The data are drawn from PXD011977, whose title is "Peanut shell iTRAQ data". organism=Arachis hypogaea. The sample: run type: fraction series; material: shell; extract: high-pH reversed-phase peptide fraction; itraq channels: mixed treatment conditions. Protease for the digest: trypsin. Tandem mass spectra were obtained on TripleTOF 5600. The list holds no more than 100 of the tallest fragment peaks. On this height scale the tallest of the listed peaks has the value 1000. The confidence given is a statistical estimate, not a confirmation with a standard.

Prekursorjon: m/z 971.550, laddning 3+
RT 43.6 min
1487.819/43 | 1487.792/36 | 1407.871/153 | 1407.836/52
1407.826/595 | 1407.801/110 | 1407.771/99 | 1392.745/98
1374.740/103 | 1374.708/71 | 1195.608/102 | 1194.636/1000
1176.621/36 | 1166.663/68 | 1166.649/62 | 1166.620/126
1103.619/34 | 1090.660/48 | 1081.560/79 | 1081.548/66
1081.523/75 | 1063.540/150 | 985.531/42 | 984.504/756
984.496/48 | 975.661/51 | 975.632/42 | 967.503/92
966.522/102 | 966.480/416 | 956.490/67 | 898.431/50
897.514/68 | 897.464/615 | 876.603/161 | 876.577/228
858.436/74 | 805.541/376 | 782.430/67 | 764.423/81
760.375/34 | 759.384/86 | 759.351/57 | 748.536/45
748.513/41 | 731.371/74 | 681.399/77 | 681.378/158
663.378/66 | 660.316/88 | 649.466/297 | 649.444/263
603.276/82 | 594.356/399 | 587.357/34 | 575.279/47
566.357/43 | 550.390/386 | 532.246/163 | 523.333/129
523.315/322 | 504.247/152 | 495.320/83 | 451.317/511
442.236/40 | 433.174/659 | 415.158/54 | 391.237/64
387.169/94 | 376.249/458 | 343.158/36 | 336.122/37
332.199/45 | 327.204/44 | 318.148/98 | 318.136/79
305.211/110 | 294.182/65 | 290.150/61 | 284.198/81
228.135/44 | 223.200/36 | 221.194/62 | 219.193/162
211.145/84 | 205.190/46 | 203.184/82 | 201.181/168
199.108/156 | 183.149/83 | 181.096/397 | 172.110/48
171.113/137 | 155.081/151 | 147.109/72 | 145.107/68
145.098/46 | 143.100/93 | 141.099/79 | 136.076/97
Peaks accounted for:
451.317 → y1 +K[+304.2054]
550.390 → y2 +V
649.444 → y3 +V
748.513 → y4 +V
805.541 → y5 +G
876.577 → y6 +A
975.661 → y7 +V
1090.660 → y8 +D
1407.826 → y11 +PGY
376.249 → b1 +[+304.2054]-A
523.315 → b2 +F
594.356 → b3 +A
681.378 → b4 +S
782.430 → b5 +T
897.464 → b6 +D
984.496 → b7 +S
1081.548 → b8 +P
1194.636 → b9 +L
1392.745 → b11 +PT
663.378 → b4-18
764.423 → b5-18
966.480 → b7-18
1063.540 → b8-18
1176.621 → b9-18
1374.708 → b11-18
1487.792 → b12-18
495.320 → a2
566.357 → a3
155.081 → internal PG
171.113 → internal VA
181.096 → internal PT-18
183.149 → internal PL-28
199.108 → internal PT
211.145 → internal PL
228.135 → internal VAG
327.204 → internal VAGV
343.158 → internal DVAG
433.174 → internal PGYD
603.276 → internal PGYDVA
136.076 → immonium Y
305.211 → whole tag
Proposed peptide: [+304.2054]-AFASTDSPLPTIPGYDVAGVVVK[+304.2054] - 99%
PTMs: an iTRAQ 8-plex tag on the N-terminus and an iTRAQ 8-plex tag on K23 | Molecular formula: C120[13C]14H214N30[15N]2O39 | Calculated mass: 2911.6156 Da | Matched intensity: 61% | Bond coverage: 19 of 22 | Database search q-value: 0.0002 | From protein: Enoyl reductase (ER) domain-containing protein (Ahy_B06g085054, A0A444YTE4) | Protein positions: 60-82 | Precursor neutral mass: 2911.628 Da | Residues whose order the peaks leave open: P10-T11, P13-Y15